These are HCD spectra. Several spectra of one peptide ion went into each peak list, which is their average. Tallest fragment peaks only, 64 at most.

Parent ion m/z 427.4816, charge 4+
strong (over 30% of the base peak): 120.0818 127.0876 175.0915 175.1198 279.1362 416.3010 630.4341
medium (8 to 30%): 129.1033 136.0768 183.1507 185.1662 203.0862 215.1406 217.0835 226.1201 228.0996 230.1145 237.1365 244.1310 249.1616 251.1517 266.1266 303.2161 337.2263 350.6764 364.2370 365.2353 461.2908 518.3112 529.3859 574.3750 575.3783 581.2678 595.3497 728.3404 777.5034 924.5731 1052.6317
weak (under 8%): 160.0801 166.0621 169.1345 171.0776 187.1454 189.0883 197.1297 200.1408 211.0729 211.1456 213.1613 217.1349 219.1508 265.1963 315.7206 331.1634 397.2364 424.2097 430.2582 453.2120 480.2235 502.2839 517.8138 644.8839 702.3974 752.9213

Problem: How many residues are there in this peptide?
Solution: The peptide has 14 residues.

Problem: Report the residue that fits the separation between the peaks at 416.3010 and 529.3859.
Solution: The spacing comes out at 113.0849. That corresponds to leucine or isoleucine (L/I), residue mass 113.0841.

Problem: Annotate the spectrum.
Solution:
mz,ion
175.1198,y1
303.2161,y2
416.3010,y3
529.3859,y4
265.1963,y4^2
630.4341,y5
315.7206,y5^2
777.5034,y6
924.5731,y7
1052.6317,y8
595.3497,y9^2
397.2364,y9^3
644.8839,y10^2
430.2582,y10^3
702.3974,y11^2
752.9213,y12^2
502.2839,y12^3
203.0862,b2
200.1408,y3-NH3^2
517.8138,y8-H2O^2
518.3112,y8-NH3^2
175.0915,a2
187.1454,int. TL-CO
189.0883,int. TD-CO
197.1297,int. TL-H2O
215.1406,int. TL
217.0835,int. TD
237.1365,int. VH
266.1266,int. HQ
453.2120,int. TDVH
480.2235,int. DVHQ
120.0818,F immonium

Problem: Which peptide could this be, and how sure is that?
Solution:
* AMTDVHQFFTLLKR (0.99)

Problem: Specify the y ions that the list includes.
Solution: y1, y2, y3, y4, y5, y6, y7, y8, y9, y10, y11 and y12.

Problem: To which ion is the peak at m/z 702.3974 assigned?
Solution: m/z 702.3974 represents y11^2, namely the last 11 residues (DVHQFFTLLKR), charge 2+.

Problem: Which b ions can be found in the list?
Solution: b2.